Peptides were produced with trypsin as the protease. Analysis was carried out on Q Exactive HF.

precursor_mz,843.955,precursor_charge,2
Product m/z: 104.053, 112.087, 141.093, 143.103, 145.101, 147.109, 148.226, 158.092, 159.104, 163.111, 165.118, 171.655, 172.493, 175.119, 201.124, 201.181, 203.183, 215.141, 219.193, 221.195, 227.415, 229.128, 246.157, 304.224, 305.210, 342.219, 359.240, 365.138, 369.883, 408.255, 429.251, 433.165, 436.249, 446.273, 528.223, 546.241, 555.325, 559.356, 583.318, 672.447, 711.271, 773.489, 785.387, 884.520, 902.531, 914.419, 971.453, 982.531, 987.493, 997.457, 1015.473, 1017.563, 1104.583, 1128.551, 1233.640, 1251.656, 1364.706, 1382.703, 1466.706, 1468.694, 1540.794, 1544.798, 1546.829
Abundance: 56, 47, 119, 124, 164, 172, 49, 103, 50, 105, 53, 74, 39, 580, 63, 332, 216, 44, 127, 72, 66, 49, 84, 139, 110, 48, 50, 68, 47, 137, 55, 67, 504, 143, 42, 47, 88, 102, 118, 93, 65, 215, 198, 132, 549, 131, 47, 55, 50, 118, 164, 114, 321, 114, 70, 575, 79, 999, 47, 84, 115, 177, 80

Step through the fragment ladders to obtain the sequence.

The precursor m/z of 843.955 at charge 2+ translates to a neutral mass of 1685.895 Da.

y ions, from the C-terminus, starting at water plus a proton (19.018):
y1 175.119: +156.101 = R
y2 246.157: +71.038 = A
y3 359.240: +113.083 = L/I
y4 446.273: +87.033 = S
y5 559.356: +113.083 = L/I
y6 672.447: +113.091 = L/I
y7 773.489: +101.042 = T
y8 902.531: +129.042 = E
y9 1017.563: +115.032 = D
y10 1104.583: +87.020 = S
y11 1251.656: +147.073 = F
Interval from the last y ion to the full peptide (MH+): 435.25 = M with the terminal +304.21

With a proton (1.007) as the starting point, the b ladder from the N-terminus reads:
b1 436.249: +435.242 = M with the terminal +304.21
b2 583.318: +147.069 = F
b4 785.387: +202.069 = maybe A + M, or D + S; order not shown
b5 914.419: +129.032 = E
b6 1015.473: +101.054 = T
b7 1128.551: +113.078 = L/I

We match the spectrum to [+304.2054]-MFSDETLLSLAR, calculated mass 1685.897 Da. The masses do not tell L from I, so that choice is not read from the ladders.

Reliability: 99%
Fragment assignments: 104.053 -> M immonium, 112.087 -> R-NH3 immonium, 158.092 -> y1-NH3, 175.119 -> y1, 201.124 -> int(LS), 215.141 -> int(TL), 229.128 -> y2-NH3, 246.157 -> y2, 342.219 -> y3-NH3, 359.240 -> y3, 408.255 -> a1, 429.251 -> y4-NH3, 436.249 -> b1, 446.273 -> y4, 555.325 -> a2, 559.356 -> y5, 583.318 -> b2, 672.447 -> y6, 773.489 -> y7, 785.387 -> b4, 884.520 -> y8-H2O, 902.531 -> y8, 914.419 -> b5, 997.457 -> b6-H2O, 1015.473 -> b6, 1017.563 -> y9, 1104.583 -> y10, 1128.551 -> b7, 1233.640 -> y11-H2O, 1251.656 -> y11